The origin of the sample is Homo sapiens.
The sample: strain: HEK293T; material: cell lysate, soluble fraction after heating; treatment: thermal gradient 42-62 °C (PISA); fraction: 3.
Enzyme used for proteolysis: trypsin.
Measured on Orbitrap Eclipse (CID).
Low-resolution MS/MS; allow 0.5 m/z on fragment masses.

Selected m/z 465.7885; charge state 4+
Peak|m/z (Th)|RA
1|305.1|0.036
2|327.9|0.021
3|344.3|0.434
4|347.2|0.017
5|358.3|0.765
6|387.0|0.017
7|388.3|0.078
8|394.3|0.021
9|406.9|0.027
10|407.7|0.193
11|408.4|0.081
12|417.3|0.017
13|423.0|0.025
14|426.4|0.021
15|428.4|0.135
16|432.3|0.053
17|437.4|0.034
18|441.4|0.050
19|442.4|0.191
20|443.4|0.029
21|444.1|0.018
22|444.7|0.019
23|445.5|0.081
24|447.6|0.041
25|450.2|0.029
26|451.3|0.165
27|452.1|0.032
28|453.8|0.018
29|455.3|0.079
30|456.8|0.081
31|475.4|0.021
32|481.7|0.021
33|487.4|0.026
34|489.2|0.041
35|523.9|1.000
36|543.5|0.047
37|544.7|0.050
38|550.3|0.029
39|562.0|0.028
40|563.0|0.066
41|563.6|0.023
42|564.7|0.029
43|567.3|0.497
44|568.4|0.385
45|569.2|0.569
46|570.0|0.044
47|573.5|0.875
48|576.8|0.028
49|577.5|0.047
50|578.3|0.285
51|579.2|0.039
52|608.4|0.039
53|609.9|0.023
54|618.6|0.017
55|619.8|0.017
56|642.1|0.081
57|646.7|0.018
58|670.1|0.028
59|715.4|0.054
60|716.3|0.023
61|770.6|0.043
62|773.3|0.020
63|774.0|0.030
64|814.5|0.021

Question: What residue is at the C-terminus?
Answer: Lysine (K)

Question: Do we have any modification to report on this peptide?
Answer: Yes, it is modified: a TMTpro tag on the N-terminus, carbamidomethylation on C1, a TMTpro tag on K6 and a TMTpro tag on K7.

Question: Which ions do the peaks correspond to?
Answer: 451.3 (y1 +K[TMTpro]), 442.4 (y2^2+ +K[TMTpro]), 523.9 (y3^2+ +Y), 573.5 (y4^2+ +V), 642.1 (y5^2+ +H), 428.4 (y5^3+), 578.3 (b2 +[TMTpro]-C[Carbamidomethyl]I), 715.4 (b3 +H), 358.3 (b3^2+), 814.5 (b4 +V), 407.7 (b4^2+), 550.3 (a2), 452.1 (y1 isotope), 579.2 (b2 isotope), 716.3 (b3 isotope)

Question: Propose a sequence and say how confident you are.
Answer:
- [TMTpro]-C[Carbamidomethyl]IHVYK[TMTpro]K[TMTpro] [99%]